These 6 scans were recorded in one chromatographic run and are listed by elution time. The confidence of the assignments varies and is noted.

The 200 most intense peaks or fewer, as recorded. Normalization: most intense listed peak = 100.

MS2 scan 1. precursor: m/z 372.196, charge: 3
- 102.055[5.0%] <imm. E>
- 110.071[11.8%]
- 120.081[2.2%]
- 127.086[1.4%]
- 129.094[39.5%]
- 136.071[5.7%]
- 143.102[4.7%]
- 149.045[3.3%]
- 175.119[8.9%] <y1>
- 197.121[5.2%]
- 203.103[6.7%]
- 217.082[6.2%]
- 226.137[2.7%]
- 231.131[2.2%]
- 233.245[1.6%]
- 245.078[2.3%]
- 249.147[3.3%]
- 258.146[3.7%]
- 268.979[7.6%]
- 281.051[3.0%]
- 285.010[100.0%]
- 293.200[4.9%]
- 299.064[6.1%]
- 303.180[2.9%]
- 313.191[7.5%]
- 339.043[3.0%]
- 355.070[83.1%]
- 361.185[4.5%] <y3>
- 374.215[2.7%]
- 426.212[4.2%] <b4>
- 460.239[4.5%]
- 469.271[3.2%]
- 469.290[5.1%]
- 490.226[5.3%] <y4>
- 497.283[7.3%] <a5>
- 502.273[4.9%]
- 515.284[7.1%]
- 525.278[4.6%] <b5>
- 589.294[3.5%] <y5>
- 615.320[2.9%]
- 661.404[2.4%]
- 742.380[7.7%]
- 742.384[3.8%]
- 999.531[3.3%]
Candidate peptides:
1. GRDPVVEGER selected as M+1 [75%]
2. something else [25%]

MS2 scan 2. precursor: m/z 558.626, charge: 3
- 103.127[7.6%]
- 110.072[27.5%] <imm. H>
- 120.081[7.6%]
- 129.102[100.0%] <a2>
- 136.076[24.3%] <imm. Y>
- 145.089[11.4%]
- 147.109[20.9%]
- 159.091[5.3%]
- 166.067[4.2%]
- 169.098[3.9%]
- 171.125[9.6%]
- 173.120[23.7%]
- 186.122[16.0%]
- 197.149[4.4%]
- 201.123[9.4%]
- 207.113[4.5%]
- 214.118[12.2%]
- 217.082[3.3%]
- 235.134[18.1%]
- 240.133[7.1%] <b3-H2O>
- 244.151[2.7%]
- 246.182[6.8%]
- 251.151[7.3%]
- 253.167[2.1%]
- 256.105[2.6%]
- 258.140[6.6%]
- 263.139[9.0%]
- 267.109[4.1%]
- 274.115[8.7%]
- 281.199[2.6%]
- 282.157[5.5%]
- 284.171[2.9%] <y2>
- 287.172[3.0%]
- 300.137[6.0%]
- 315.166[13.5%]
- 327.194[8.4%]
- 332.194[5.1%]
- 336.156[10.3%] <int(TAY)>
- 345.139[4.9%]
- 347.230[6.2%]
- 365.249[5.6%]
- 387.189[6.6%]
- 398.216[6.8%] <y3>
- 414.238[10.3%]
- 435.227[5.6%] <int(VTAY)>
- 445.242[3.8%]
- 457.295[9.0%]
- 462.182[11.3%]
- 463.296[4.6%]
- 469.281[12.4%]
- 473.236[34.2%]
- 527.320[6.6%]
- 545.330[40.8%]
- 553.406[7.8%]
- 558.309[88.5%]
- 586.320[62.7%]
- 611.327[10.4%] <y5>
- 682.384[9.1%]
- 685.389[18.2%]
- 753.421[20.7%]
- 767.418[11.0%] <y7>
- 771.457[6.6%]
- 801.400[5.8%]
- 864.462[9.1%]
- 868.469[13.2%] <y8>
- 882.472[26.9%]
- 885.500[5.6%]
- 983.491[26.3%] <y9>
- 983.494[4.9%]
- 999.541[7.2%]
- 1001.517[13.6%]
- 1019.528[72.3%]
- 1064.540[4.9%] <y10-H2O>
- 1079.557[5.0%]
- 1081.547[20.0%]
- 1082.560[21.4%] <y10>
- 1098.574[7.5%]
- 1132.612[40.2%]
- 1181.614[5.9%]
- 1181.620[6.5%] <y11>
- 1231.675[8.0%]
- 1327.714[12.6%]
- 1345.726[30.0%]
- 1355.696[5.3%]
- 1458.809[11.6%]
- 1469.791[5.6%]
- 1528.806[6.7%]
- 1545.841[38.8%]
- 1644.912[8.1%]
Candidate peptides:
1. GVTAYVVDTGVNVNHK selected as M+1 [98%]
Chemical formula: C73H117N21O24
Bond coverage: 8 of 15
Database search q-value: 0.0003

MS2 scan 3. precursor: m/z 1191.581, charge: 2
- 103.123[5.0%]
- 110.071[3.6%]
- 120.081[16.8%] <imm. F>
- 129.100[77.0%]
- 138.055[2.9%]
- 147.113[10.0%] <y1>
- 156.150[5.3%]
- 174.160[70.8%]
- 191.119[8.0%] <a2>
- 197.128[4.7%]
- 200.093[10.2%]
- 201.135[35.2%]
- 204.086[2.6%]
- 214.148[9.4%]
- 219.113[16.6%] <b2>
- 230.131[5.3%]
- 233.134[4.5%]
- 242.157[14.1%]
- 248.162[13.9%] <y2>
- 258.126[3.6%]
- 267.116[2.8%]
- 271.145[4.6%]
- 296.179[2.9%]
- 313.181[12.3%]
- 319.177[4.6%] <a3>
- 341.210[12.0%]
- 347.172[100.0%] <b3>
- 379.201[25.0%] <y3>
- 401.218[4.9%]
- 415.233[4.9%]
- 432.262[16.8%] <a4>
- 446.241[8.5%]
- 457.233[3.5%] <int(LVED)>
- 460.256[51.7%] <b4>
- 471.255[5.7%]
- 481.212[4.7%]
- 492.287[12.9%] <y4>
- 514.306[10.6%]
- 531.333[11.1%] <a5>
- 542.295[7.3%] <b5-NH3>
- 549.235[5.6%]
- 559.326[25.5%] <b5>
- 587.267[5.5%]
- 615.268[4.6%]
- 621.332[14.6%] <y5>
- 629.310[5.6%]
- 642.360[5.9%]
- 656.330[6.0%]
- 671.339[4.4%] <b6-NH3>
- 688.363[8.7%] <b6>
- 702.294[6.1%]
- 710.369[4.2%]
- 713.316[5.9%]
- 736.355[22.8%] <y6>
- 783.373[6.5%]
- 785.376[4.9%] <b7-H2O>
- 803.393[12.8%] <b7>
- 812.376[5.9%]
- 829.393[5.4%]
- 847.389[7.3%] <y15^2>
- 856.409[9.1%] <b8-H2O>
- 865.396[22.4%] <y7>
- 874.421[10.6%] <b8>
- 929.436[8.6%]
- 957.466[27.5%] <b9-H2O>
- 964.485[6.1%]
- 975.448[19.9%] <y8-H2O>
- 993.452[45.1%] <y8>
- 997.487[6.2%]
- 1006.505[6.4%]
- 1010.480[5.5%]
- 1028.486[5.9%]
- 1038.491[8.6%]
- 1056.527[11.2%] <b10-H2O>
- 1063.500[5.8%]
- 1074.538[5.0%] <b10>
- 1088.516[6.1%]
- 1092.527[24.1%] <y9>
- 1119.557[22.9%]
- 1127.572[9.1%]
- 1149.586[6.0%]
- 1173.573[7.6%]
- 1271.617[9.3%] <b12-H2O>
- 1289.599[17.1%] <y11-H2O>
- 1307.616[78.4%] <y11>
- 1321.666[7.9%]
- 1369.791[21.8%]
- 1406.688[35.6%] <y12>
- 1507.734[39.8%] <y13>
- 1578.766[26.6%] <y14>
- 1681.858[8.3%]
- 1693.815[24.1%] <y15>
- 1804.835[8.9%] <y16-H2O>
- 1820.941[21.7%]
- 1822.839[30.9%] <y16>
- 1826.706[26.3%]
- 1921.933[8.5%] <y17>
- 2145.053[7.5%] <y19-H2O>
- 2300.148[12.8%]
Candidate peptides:
1. FAQLVEDATVNTVQEDEIMTK selected as M+1 [99%]
Chemical formula: C102H165N25O38S
Bond coverage: 18 of 20
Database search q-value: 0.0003

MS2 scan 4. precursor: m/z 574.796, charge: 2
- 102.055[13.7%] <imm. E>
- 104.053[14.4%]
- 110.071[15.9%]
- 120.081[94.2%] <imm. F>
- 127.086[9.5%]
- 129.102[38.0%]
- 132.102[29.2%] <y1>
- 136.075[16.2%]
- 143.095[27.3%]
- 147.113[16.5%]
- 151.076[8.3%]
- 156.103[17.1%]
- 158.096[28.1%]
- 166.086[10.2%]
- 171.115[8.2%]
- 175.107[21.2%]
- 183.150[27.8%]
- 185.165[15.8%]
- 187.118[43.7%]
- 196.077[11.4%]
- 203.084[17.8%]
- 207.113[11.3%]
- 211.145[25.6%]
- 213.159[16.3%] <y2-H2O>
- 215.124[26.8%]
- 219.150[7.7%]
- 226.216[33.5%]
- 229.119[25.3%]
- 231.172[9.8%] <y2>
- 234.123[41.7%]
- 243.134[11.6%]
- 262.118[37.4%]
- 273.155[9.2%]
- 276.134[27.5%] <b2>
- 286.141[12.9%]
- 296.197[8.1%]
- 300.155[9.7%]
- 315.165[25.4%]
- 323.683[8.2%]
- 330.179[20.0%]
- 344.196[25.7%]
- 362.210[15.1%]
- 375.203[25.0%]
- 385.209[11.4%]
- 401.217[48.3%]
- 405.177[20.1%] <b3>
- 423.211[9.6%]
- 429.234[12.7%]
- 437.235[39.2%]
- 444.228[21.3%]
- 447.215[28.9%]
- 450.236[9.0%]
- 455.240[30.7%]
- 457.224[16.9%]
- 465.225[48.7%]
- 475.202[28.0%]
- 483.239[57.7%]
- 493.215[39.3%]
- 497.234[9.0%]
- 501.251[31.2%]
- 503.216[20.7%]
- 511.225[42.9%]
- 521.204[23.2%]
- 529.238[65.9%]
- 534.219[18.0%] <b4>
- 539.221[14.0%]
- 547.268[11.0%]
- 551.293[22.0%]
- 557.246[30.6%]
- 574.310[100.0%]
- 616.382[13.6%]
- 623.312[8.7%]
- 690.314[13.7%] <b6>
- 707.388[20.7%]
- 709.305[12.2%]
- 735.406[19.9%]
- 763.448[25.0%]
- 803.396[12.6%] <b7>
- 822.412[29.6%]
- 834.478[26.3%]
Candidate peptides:
1. FQEEVGLDVL [90%]
Chemical formula: C52H81N11O18
Bond coverage: 7 of 9
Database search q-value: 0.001

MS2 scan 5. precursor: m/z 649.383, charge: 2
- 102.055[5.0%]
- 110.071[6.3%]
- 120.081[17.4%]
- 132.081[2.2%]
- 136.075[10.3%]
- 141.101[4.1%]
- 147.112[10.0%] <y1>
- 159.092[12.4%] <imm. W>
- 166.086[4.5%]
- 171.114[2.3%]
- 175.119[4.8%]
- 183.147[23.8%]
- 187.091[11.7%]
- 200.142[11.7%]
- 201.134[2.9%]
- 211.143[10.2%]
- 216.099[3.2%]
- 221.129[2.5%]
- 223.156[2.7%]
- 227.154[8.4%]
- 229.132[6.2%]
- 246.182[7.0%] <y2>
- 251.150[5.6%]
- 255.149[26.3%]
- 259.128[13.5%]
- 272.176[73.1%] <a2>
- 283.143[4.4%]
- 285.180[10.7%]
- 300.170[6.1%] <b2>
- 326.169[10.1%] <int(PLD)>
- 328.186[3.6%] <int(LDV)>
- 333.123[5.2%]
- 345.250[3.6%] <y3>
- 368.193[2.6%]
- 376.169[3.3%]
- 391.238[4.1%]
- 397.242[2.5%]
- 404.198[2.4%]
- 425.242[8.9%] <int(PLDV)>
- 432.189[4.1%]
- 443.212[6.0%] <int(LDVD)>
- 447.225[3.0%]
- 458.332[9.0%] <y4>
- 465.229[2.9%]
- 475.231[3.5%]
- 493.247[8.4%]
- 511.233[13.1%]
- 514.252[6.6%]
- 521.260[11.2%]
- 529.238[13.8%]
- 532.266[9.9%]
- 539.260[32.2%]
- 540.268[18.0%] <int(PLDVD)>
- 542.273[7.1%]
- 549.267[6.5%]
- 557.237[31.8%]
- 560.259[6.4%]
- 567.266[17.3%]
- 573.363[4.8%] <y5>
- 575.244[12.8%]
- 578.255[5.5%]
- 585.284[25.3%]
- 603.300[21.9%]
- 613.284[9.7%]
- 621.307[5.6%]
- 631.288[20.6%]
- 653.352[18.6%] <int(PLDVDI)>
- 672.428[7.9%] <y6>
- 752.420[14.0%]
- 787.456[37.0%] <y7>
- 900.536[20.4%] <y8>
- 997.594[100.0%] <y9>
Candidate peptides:
1. WIPLDVDIVVK selected as M+1 [99%]
Chemical formula: C63H101N13O16
Bond coverage: 9 of 10
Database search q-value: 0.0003

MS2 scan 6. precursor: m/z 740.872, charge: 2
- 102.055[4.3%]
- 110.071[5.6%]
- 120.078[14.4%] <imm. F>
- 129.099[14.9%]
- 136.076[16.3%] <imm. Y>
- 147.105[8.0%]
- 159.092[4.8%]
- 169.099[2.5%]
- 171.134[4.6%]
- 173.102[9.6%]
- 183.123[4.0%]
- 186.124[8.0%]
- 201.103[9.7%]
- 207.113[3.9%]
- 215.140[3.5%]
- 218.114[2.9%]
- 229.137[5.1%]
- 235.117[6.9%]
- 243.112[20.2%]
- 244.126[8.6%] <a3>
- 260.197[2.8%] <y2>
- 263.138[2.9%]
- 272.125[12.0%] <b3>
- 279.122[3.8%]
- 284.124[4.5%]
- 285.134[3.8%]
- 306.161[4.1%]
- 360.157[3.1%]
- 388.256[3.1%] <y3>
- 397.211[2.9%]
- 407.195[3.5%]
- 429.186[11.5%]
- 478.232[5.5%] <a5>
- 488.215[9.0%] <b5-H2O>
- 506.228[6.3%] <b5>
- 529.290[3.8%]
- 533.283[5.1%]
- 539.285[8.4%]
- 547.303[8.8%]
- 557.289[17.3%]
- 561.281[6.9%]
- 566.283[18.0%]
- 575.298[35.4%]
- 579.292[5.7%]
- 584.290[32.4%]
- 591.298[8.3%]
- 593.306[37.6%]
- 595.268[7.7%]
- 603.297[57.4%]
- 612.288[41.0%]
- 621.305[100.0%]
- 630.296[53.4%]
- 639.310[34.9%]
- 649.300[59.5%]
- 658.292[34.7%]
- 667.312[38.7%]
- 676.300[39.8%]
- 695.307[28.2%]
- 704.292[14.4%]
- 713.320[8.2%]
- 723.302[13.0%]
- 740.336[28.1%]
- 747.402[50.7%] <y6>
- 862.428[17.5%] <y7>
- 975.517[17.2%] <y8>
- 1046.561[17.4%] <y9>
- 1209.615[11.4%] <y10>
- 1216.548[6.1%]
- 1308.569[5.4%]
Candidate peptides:
1. N[+0.9840]GVYALDPFDQIK [80%]
2. something else [20%]

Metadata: Protease: trypsin.